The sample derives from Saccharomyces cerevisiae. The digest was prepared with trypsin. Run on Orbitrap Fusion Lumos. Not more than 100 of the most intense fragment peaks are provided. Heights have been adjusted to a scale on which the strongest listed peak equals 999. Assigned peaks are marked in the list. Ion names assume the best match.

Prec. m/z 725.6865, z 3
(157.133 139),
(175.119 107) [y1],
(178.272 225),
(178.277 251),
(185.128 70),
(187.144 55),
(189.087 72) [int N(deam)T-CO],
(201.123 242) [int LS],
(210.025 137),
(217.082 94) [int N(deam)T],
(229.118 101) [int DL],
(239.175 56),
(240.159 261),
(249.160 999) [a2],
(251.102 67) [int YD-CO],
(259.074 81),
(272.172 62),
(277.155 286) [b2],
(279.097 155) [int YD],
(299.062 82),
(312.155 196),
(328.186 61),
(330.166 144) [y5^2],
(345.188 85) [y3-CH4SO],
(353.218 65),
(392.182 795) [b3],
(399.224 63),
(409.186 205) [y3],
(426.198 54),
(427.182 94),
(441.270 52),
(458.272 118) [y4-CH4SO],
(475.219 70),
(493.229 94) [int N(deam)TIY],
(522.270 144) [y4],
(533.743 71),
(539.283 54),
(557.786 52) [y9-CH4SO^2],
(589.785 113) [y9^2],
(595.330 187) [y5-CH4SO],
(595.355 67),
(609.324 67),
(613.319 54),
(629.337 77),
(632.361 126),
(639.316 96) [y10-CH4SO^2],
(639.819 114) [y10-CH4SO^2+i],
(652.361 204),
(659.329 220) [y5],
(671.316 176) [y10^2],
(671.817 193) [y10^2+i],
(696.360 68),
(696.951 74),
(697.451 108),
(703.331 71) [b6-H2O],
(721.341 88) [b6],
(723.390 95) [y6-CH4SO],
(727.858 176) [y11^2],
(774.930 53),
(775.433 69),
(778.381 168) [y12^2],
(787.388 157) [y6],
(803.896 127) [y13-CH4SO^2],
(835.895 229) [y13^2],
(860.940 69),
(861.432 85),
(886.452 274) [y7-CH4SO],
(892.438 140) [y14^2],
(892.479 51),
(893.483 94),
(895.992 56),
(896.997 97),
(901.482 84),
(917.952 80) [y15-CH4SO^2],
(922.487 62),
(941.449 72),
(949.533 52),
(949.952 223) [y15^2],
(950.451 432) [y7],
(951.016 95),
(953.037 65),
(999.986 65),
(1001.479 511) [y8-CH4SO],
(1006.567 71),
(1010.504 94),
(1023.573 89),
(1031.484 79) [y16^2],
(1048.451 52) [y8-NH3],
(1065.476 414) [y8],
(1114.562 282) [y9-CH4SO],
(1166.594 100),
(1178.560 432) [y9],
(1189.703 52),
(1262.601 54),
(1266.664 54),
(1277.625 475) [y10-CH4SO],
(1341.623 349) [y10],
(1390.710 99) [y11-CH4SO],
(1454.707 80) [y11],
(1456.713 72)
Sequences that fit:
1. IYDLN(deam)TIYIDYQHLSM(ox)R - confident, 99%
Modifications: deamidation on N5 and oxidation on M16
Molecular formula: C98H147N23O31S
Monoisotopic mass: 2174.0354 Da
Error: +1.0 ppm
Share of listed intensity explained: 68%
Bond coverage: 15 of 16
Stretches of unproven order: S15-M16